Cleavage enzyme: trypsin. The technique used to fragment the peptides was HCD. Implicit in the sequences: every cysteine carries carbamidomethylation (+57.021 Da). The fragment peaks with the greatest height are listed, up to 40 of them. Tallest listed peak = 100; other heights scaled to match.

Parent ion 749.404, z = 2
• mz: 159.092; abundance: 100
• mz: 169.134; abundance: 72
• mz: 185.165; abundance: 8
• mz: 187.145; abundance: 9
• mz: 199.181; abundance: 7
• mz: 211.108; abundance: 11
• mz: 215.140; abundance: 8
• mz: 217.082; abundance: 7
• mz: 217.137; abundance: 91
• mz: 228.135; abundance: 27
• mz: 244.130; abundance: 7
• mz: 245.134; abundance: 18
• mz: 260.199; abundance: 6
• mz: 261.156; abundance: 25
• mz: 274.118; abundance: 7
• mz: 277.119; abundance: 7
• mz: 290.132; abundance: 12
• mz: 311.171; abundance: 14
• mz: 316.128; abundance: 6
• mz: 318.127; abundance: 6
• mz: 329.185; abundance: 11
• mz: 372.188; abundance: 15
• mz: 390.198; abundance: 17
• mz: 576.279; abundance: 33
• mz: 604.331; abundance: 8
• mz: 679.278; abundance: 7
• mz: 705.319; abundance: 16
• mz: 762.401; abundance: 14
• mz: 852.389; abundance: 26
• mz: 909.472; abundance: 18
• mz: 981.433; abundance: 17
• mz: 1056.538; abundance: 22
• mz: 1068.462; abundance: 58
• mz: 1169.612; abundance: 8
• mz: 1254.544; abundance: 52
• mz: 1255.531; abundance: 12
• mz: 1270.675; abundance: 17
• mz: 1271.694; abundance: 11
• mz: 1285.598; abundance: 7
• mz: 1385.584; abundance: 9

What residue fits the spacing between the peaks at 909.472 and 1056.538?
A residue mass of 147.068, that of phenylalanine (F), matches the observed gap of 147.066.

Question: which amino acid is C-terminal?
Lysine [K].

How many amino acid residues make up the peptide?
It contains 13 residues.

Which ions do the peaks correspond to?
ion	m/z
y3	390.198
y5	604.331
y7	762.401
y8	909.472
y9	1056.538
y10	1169.612
y11	1270.675
b2	228.135
b3	329.185
y2-H2O	244.130
y3-H2O	372.188
b2-NH3	211.108
b3-H2O	311.171

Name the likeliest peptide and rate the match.
VQTLFFSATLQDK
Match confidence: confident
Probable second peptide in the scan: IMWSEFEWENK, 2+, precursor 749.84. Ions: b2 245.134, y2 261.156, y4 576.279, y5 705.319, y6 852.389, y7 981.433, y8 1068.462, y9 1254.544, y10 1385.584